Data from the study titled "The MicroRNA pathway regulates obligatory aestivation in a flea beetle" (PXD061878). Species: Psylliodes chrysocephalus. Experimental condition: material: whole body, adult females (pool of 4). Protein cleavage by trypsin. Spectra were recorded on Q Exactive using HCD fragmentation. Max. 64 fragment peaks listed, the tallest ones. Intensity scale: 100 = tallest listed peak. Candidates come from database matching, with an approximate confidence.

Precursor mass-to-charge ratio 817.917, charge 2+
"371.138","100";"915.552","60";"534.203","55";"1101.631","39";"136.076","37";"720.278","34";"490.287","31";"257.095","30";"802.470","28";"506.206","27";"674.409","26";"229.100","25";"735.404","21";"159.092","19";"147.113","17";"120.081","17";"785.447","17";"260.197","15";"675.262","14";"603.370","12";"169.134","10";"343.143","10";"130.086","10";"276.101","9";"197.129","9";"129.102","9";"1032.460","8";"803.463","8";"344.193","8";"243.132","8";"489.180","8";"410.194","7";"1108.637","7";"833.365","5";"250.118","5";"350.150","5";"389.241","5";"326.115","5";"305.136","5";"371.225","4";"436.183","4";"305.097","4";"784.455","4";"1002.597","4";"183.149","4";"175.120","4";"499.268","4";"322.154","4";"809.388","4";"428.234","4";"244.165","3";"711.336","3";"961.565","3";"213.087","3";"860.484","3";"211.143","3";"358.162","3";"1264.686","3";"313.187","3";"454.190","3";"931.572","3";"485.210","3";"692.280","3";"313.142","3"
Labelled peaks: 371.138 b3, 915.552 y8, 534.203 b4, 1101.631 y9, 136.076 Imm-Y, 720.278 b5, 490.287 y4, 257.095 b2, 802.470 y7, 506.206 a4, 674.409 y6, 229.100 a2, 159.092 Imm-W, 147.113 y1, 785.447 y7-NH3, 260.197 y2, 603.370 y5, 343.143 a3, 130.086 y1-NH3, 129.102 y1-H2O, 1032.460 b8, 243.132 int(EL), 833.365 b6, 350.150 int(YW), 389.241 y3, 371.225 y3-H2O, 784.455 y7-H2O, 499.268 int(WLQA), 322.154 int(YW-CO), 1264.686 y10, 313.187 int(LQA)
Suggested sequence: C[Pyro-carbamidomethyl]LNYWLQAITELK
P(correct): 0.75
Could also be: none close